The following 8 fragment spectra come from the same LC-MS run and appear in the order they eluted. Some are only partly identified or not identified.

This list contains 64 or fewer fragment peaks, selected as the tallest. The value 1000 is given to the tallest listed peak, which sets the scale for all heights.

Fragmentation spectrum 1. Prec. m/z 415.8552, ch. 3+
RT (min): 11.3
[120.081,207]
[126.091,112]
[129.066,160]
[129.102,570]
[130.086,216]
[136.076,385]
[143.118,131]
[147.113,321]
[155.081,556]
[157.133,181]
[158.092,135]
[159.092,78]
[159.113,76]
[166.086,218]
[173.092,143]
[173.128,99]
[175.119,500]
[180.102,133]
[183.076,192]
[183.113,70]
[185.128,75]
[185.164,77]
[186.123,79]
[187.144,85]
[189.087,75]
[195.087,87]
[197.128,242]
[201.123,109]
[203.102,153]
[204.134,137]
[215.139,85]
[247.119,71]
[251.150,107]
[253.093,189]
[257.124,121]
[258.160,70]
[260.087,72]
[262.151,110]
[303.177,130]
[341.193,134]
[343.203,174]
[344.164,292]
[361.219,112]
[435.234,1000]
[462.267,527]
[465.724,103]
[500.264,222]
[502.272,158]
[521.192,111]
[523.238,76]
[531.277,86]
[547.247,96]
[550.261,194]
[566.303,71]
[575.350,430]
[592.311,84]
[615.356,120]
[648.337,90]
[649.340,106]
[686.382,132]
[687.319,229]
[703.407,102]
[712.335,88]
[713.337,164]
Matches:
1) EADGSVHDPYR: 95%
Modified residues: none; Molecular formula: C52H76N16O20
Ion assignments:
- Y immonium, 136.076
- y1-NH3, 158.092
- a2, 173.092
- y1, 175.119
- b2-H2O, 183.076
- internal DGS, 260.087
- y5²⁺, 344.164
- y3, 435.234
- y8²⁺, 465.724
- y9²⁺, 523.238
- y4, 550.261
- y5, 687.319

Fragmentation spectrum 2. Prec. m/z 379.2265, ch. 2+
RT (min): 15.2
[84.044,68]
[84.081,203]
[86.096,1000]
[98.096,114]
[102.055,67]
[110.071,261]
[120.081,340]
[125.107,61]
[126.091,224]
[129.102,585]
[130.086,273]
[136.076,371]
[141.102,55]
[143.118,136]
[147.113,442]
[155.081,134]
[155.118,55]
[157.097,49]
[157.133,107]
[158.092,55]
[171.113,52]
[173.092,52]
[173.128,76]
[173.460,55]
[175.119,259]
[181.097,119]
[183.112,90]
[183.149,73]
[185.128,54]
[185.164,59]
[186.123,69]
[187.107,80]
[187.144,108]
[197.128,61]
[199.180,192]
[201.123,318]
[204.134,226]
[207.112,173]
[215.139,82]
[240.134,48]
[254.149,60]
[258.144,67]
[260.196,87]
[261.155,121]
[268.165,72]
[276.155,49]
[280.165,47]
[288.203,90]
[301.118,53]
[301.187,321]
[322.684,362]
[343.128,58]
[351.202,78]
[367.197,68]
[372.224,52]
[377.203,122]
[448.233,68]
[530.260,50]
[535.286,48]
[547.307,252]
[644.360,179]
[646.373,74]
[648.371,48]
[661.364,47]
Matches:
1) LPGITEK: 90%
Modified residues: none; Molecular formula: C34H60N8O11
Ion assignments:
- E-H2O immonium, 84.044
- K-NH3 immonium, 84.081
- L/I immonium, 86.096
- E immonium, 102.055
- y1-H2O, 129.102
- y1-NH3, 130.086
- y1, 147.113
- a2, 183.149
- y2-H2O, 258.144
- b3, 268.165
- y2, 276.155
- y6²⁺, 322.684
- y3, 377.203
- y5, 547.307
- y6, 644.360

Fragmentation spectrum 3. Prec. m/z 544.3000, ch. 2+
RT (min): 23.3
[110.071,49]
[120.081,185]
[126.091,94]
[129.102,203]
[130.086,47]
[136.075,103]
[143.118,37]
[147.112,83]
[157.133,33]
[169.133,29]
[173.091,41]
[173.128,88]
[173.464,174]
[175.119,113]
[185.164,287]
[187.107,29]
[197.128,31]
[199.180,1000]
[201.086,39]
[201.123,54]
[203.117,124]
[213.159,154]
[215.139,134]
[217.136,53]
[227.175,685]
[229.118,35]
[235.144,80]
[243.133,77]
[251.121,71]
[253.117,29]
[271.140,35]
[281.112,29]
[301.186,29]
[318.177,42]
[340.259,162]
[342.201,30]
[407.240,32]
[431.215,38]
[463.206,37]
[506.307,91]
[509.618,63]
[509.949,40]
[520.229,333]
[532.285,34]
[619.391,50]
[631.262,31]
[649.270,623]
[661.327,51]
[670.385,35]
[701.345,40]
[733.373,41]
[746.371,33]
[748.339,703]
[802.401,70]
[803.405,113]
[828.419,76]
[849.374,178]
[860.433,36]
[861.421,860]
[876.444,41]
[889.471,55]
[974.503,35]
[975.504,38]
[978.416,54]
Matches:
1) LIIVEGC(cam)QR: 98%
Modified residues: carbamidomethylation on C7; Molecular formula: C46H82N14O14S
Ion assignments:
- y1, 175.119
- internal IV-CO, 185.164
- a2, 199.180
- internal VE-CO, 201.123
- internal IV, 213.159
- b2, 227.175
- internal VE, 229.118
- b3, 340.259
- internal IVE, 342.201
- y7²⁺, 431.215
- y3, 463.206
- y4, 520.229
- y5-H2O, 631.262
- y5, 649.270
- y6, 748.339
- y7, 861.421
- y8, 974.503
- y8 isotope, 975.504

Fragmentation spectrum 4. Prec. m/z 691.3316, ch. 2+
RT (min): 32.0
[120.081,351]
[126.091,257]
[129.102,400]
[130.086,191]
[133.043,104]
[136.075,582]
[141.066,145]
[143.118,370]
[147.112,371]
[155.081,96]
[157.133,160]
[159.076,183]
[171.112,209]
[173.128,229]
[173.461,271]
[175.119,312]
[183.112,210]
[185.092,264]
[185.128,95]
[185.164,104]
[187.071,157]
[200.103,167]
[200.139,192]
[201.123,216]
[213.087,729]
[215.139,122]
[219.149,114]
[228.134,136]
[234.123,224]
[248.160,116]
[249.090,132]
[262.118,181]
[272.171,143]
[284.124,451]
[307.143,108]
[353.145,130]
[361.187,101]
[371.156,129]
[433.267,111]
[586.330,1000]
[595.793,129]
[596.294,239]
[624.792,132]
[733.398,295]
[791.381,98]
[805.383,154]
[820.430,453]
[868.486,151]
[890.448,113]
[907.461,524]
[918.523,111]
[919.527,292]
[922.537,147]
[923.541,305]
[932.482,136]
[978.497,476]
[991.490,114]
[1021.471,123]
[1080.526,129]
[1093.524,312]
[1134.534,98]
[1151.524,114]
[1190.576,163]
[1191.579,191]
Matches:
1) NFVYHLSDVC(cam)K: 30%
2) other: 70%
Ion assignments:
- F immonium, 120.081
- y1-H2O, 129.102
- y1-NH3, 130.086
- C(cam) immonium, 133.043
- Y immonium, 136.075
- y1, 147.112
- a2, 234.123
- b2, 262.118
- y2, 307.143
- b3, 361.187
- y8, 1021.471

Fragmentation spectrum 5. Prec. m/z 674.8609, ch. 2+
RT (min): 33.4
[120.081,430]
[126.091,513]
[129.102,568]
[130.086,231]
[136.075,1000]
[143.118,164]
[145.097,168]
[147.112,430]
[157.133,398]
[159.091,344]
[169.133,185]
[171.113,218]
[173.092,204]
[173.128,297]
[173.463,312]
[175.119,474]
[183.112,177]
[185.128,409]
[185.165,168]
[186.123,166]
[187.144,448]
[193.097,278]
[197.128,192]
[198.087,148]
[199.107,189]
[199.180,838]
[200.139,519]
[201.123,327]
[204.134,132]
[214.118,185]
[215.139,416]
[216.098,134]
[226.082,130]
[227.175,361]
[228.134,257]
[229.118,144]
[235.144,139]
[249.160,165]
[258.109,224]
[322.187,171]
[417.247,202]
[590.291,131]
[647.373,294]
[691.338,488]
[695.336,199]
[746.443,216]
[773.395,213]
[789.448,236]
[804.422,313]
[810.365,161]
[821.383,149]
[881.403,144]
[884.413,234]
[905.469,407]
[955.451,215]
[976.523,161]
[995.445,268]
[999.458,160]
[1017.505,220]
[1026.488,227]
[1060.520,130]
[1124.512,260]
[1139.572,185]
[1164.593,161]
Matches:
1) IAADTMVGGATLTK: 90%
Modified residues: none; Molecular formula: C57H101N15O20S
Ion assignments:
- y1-H2O, 129.102
- y1-NH3, 130.086
- y1, 147.112
- a2, 157.133
- b2, 185.128
- y7, 647.373
- y8, 746.443
- y12, 1164.593
Likely co-fragmented peptide: LLQNADYDIER (2+, m/z 675.34): y1 175.119, b2 227.175, y3 417.247, y5 695.336, y6 810.365, y7 881.403, y8 995.445

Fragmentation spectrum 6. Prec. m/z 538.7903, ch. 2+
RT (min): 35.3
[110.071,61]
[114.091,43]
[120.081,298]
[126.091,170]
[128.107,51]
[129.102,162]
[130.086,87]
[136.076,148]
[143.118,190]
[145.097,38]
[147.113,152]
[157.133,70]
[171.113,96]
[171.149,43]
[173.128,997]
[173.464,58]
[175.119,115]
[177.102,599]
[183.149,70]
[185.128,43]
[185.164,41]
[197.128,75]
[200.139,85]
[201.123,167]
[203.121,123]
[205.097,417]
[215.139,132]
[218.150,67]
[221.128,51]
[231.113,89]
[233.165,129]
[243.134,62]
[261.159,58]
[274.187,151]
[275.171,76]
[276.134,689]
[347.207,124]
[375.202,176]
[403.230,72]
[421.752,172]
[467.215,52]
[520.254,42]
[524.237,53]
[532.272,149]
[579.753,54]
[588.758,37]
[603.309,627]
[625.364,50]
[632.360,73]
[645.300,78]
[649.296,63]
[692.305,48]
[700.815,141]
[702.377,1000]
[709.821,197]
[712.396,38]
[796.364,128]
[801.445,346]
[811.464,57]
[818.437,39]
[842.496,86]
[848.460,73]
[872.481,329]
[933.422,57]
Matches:
1) GFAVVAEEVR: 99%
Modified residues: none; Molecular formula: C48H77N13O15
Ion assignments:
- F immonium, 120.081
- internal AV-CO, 143.118
- internal AV, 171.113
- y1, 175.119
- a2, 177.102
- b2, 205.097
- y2, 274.187
- b3, 276.134
- a4, 347.207
- b4, 375.202
- y3, 403.230
- y4, 532.272
- y5, 603.309
- y6, 702.377
- y7, 801.445
- y8, 872.481

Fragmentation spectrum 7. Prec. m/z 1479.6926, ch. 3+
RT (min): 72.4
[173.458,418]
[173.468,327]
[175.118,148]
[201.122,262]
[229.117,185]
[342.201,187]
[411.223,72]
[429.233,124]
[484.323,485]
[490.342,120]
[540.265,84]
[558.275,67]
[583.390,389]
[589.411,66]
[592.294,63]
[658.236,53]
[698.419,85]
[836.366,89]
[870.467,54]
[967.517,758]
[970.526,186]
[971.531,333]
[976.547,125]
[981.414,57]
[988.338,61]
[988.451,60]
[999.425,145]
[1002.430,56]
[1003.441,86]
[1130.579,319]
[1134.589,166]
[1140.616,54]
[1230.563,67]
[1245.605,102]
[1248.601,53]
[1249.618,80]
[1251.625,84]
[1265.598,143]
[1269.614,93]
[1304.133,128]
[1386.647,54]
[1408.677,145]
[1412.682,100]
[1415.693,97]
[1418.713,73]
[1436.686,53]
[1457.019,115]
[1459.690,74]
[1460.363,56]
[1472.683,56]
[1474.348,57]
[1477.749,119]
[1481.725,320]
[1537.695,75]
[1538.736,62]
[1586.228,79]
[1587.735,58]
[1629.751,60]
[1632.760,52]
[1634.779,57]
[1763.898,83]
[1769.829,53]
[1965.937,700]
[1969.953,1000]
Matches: none found

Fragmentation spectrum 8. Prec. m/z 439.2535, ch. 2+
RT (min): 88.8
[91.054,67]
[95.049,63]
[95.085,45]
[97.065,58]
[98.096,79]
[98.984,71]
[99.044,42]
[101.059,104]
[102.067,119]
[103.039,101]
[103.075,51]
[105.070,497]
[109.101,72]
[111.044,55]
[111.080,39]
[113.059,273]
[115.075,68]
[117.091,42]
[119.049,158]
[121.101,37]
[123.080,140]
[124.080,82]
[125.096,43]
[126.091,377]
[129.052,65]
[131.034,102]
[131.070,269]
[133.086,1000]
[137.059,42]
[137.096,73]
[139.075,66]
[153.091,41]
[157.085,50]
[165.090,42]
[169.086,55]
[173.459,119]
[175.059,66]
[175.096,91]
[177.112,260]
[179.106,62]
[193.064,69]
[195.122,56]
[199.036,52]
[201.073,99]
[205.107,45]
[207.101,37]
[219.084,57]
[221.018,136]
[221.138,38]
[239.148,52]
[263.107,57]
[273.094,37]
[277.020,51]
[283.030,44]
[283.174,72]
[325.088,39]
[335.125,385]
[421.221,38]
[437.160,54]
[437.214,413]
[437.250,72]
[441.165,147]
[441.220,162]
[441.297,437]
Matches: no confident match

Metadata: Digestion of the proteins employed trypsin. Setup: Orbitrap Fusion, HCD.